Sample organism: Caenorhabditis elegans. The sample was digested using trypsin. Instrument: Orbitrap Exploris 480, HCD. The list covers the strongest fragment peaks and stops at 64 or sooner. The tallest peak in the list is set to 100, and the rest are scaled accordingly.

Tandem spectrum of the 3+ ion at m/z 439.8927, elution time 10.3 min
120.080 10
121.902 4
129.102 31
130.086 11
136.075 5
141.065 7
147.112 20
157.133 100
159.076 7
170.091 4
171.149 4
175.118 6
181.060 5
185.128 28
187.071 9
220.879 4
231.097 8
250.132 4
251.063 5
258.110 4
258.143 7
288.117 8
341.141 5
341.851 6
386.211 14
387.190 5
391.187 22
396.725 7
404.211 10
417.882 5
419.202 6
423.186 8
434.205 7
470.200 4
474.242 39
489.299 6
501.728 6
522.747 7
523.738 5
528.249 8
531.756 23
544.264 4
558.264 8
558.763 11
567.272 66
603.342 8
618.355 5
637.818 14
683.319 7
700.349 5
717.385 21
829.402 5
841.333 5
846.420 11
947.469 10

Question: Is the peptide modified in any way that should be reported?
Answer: None.

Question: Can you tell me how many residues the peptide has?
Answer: The peptide has 12 residues.

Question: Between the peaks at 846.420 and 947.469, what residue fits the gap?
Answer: The residue matching the gap of 101.049 is threonine (T), residue mass 101.048.

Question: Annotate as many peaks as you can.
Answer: {"147.112": "y1 +K", "404.211": "y3 +QE", "603.342": "y5 +AK", "717.385": "y6 +N", "846.420": "y7 +E", "947.469": "y8 +T", "474.242": "y8^2+", "531.756": "y9^2+ +D", "567.272": "y10^2+ +A", "185.128": "b2 +AL", "129.102": "y1-H2O", "130.086": "y1-NH3", "258.143": "y2-H2O", "829.402": "y7-NH3", "522.747": "y9-H2O^2+", "558.264": "y10-H2O^2+", "558.763": "y10-NH3^2+", "157.133": "a2", "159.076": "int AD-CO", "187.071": "int AD", "231.097": "int TE", "288.117": "int ADT"}

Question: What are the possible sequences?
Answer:
* ALADTENAKQEK [99%]

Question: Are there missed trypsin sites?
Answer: Missed after K9; count 1.

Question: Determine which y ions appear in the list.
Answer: y1, y3, y5, y6, y7, y8, y9 and y10.